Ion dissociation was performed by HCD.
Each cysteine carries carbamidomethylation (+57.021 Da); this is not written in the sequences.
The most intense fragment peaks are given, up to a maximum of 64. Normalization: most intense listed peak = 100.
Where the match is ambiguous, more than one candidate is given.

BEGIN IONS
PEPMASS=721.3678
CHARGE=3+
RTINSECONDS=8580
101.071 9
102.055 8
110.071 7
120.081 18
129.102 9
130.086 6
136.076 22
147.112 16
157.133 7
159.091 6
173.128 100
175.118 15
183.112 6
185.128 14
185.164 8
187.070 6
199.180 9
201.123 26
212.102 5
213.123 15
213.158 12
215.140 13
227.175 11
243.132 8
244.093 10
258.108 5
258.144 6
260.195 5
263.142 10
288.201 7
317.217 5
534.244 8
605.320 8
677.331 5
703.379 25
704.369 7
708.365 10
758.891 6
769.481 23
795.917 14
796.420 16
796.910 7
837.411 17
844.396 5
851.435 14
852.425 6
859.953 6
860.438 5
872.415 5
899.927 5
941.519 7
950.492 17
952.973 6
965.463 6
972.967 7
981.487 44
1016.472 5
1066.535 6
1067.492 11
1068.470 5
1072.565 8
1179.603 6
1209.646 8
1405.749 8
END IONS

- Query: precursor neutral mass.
  2161.082 Da, which is the difference m/z − 1.00728 multiplied by 3.

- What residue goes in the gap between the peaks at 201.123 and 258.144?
  The spacing of 57.021 matches glycine (G), whose residue mass is 57.021.

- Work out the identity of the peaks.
  101.071 [imm(Q)] | 102.055 [imm(E)] | 110.071 [imm(H)] | 129.102 [y1-H2O] | 130.086 [y1-NH3] | 147.112 [y1] | 173.128 [a2] | 183.112 [b2-H2O] | 187.070 [internal GE] | 199.180 [internal LL-CO] | 201.123 [b2] | 215.140 [internal EL-CO] | 227.175 [internal LL] | 243.132 [internal EL] | 244.093 [internal GGE] | 258.108 [internal EQ] | 258.144 [b3] | 260.195 [y2] | 317.217 [y3] | 605.320 [y11 2+] | 703.379 [y13 2+] | 758.891 [y14-NH3 2+] | 769.481 [y7] | 795.917 [y15 2+] | 796.420 [y15 2+ iso1] | 851.435 [y16-NH3 2+] | 859.953 [y16 2+] | 941.519 [y9] | 952.973 [y18 2+] | 972.967 [y19-NH3 2+] | 981.487 [y19 2+] | 1072.565 [y10] | 1405.749 [y13]

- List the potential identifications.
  {"SLGGEQGQPVHMGDPELLGIK": 0.99}

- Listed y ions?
  y1, y2, y3, y7, y9, y10, y11, y13, y15, y16, y18 and y19.

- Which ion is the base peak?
  At m/z 173.128: a2, corresponding to the first 2 residues (SL), charge 1+, minus CO.

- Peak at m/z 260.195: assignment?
  The annotation at m/z 260.195 is y2, which stands for the last 2 residues (IK), charge 1+.

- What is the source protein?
  D-glutamate cyclase, mitochondrial (DGLUCY, Q7Z3D6), residues 183 to 203.